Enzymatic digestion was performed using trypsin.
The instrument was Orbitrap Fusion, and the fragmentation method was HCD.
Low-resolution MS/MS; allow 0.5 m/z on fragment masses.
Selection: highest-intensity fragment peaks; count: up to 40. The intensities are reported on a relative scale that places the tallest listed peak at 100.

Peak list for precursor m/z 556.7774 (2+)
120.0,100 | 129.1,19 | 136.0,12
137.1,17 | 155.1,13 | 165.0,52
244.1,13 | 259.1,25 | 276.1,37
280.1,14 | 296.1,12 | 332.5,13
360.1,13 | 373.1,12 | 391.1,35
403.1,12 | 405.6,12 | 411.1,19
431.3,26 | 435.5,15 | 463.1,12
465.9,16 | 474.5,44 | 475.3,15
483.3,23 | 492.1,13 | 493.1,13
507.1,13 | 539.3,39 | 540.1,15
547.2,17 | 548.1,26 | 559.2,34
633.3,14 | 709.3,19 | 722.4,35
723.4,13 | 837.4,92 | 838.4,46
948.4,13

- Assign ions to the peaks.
  360.1 [y3] | 431.3 [y4] | 559.2 [y5] | 280.1 [y5^2] | 722.4 [y6] | 837.4 [y7] | 483.3 [y8^2] | 276.1 [b2] | 391.1 [b3] | 129.1 [y1-H2O] | 259.1 [b2-NH3] | 373.1 [b3-H2O] | 948.4 [b8-H2O or y8-NH3] | 136.0 [immonium Y] | 723.4 [y6 iso1] | 838.4 [y7 iso1]

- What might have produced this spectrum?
  FQDYQAGRK, high, 99%

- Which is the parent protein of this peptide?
  Nucleoporin NUP116/NSP116 (NUP116, Q02630), residues 158 to 166.

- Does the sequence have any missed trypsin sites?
  missed=1; after R8.

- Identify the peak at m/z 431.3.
  The m/z 431.3 peak is y4, meaning the last 4 residues (AGRK), charge 1+.